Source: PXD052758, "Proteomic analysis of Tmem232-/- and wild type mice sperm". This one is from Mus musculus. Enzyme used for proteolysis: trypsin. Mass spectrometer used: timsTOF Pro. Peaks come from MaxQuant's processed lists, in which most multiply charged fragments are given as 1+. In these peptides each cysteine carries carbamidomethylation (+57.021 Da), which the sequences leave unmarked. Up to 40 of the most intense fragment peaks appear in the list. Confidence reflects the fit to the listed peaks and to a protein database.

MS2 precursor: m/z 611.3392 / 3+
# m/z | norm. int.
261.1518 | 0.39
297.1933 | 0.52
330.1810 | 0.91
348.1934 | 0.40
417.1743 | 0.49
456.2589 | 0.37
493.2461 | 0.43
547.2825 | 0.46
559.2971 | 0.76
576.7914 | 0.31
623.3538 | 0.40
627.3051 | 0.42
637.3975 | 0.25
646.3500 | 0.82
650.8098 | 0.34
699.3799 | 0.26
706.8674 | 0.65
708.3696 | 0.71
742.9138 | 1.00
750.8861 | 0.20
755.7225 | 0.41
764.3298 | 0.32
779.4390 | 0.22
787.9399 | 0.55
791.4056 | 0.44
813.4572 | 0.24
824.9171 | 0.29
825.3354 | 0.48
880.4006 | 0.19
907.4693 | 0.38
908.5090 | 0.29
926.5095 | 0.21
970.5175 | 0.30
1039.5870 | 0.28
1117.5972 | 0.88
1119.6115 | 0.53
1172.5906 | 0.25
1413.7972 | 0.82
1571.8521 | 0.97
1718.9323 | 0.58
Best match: LFSAPAKPINFVSPSTR - 99%
Formula: C85H134N22O23; Monoisotopic mass: 1830.9992 Da; Precursor mass error: -1.9 ppm; Intensity explained: 51%; Bonds covered: 10 of 16; Source protein: Protein SPMIP7 (Spmip7, Q5NC83); Location: 305-321; Residues the ladder does not order: P5-A6, P8-I9, S13-R17
What each peak is: {"int(PAK)": 297.1933, "b3-H2O": 330.1810, "b3": 348.1934, "y5": 547.2825, "y10^2": 559.2971, "y11^2": 623.3538, "y6": 646.3500, "y14^2": 742.9138, "y8": 907.4693, "b9-NH3": 908.5090, "b10": 1039.5870, "y10": 1117.5972, "y13": 1413.7972, "y15": 1571.8521, "y16": 1718.9323}